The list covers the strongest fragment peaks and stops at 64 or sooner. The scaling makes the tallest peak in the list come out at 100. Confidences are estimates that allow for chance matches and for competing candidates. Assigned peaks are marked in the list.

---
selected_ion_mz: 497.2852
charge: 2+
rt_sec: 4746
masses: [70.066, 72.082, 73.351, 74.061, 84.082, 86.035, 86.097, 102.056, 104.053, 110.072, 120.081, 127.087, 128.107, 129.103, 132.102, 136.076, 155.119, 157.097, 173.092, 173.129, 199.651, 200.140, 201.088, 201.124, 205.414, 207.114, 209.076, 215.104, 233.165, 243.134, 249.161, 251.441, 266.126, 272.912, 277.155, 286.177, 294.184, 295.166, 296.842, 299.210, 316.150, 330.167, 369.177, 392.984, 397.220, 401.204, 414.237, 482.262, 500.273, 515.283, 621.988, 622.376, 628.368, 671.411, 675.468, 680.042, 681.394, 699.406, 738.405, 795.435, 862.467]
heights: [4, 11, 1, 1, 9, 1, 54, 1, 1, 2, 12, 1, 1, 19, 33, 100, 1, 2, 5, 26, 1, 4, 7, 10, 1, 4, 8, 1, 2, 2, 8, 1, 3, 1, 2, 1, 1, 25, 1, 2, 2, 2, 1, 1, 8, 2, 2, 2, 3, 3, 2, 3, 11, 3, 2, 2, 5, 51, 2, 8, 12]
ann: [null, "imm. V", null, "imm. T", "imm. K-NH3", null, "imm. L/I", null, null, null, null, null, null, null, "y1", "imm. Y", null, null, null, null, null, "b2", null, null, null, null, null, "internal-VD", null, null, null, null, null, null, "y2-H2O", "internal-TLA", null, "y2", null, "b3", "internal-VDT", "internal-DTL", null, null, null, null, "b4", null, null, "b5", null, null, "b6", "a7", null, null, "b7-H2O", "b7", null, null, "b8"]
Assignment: KAVDTLAYL
Match probability: 99%
Other contenders: none
Mods: none; Monoisotopic mass: 992.5542 Da; Precursor error: +1.6 ppm; Matched intensity: 67%; Bond coverage: 7 of 8; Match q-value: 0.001; Source protein: ATPase WRNIP1 (WRNIP1, Q96S55)
Likely interfering peptide: SIAEVVHQL (2+, m/z 498.28): 201.124 (b2), 397.220 (y3), 401.204 (b4), 500.273 (b5), 795.435 (y7)

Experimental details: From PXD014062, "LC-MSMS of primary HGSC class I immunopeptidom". Sample source (organism): Homo sapiens. Sample conditions: material: ovarian tumor tissue; clinical group: high-grade serous ovarian carcinoma; extract: MHC class I immunoprecipitated peptides (W6/32). Take into account that no protease digestion was applied to these peptides. Run on Q Exactive HF.